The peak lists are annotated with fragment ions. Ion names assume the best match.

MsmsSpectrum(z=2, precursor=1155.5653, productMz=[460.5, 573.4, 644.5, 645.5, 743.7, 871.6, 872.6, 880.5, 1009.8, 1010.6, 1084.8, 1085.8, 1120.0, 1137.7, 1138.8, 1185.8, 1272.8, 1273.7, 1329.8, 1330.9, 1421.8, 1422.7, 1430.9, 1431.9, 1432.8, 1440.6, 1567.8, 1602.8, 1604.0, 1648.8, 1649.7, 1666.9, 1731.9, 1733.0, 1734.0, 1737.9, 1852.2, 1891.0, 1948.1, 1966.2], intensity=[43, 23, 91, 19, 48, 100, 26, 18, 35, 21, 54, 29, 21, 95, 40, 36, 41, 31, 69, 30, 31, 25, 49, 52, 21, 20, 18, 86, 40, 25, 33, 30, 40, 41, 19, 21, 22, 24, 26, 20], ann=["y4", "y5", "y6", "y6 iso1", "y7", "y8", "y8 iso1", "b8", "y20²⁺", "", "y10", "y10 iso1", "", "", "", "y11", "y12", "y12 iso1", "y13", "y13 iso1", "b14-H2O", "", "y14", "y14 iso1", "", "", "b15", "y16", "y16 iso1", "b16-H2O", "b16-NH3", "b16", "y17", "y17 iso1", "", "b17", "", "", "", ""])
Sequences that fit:
#1 EYQSAEGDTGSTNVQVALLTAR [0.99]
Mods: none
Calculated monoisotopic mass: 2309.1135 Da
Matched intensity: 77%
Backbone bonds with an ion: 13 of 21

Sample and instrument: The study covers Bathymodiolus thermophilus and Bathymodiolus azoricus. Experimental condition: material: gill tissue. The proteins underwent trypsin digestion. Expect fragment mass errors of up to 0.5 m/z.